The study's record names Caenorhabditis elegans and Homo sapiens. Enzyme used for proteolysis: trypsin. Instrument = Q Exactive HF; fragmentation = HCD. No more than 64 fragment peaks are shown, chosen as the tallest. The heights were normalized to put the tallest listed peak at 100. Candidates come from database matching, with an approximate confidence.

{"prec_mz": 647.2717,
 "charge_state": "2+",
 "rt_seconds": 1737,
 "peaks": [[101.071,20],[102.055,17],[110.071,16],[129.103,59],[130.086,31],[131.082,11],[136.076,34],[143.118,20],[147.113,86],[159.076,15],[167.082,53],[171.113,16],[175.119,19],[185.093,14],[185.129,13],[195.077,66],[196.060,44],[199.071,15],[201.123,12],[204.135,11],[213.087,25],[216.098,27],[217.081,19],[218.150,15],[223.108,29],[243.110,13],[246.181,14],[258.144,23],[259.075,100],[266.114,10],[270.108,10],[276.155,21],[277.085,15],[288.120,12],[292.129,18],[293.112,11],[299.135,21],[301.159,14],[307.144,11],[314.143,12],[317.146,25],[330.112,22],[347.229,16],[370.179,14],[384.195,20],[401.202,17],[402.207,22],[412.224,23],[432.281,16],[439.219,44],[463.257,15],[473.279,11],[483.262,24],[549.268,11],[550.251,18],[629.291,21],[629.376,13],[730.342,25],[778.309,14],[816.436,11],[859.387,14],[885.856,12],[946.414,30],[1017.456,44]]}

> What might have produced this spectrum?
EM(ox)ASEYQYEK (very strong, 99%)

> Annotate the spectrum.
259.08 (b2-H2O); 147.11 (y1); 129.10 (y1-H2O); 1017.46 (y8); 439.22 (y3); 136.08 (imm(Y)); 130.09 (y1-NH3); 946.41 (y7); 213.09 (b2-CH4SO); 730.34 (y5); 258.14 (y2-H2O); 330.11 (b3-H2O); 276.16 (y2); 101.07 (imm(Q)); 550.25 (y4-NH3); 102.06 (a1); 277.09 (b2); 859.39 (y6); 288.12 (internal-ASE); 549.27 (y4-H2O); 270.11 (internal-ASE-H2O)

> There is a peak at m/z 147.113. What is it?
The identity of the m/z 147.113 peak is y1: the last residue (K), charge 1+.